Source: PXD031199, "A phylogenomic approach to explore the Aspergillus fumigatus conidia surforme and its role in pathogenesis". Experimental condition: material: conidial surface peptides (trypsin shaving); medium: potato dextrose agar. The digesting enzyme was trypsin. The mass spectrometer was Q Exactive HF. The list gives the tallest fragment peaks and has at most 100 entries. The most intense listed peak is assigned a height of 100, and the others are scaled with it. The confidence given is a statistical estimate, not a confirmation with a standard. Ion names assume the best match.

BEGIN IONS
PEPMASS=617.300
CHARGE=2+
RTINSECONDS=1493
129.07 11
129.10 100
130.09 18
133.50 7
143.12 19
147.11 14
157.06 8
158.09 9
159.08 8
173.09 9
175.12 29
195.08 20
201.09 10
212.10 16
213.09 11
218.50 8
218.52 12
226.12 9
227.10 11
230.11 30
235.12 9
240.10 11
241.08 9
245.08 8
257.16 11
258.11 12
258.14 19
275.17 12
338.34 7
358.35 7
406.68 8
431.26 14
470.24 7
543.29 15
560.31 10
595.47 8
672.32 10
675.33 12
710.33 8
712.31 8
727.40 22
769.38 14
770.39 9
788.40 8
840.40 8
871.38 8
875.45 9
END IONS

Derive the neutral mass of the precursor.
The expression (m/z − 1.00728) × 2 evaluates to 1232.585 Da.

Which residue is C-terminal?
K (lysine).

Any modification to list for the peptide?
None to report.

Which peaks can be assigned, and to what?
y1 at 147.11; y2 at 275.17; y4 at 431.26; y5 at 560.31; y6 at 675.33; y7 at 788.40; y8 at 875.45; b2 at 230.11; y1-H2O at 129.10; y1-NH3 at 130.09; y2-H2O at 257.16; y2-NH3 at 258.14; y5-NH3 at 543.29; y7-H2O at 770.39; b2-H2O at 212.10; b2-NH3 at 213.09

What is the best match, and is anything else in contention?
  TQESLDEGVQK (confidence 99%)

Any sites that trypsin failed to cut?
No site was missed.

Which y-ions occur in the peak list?
y1, y2, y4, y5, y6, y7 and y8.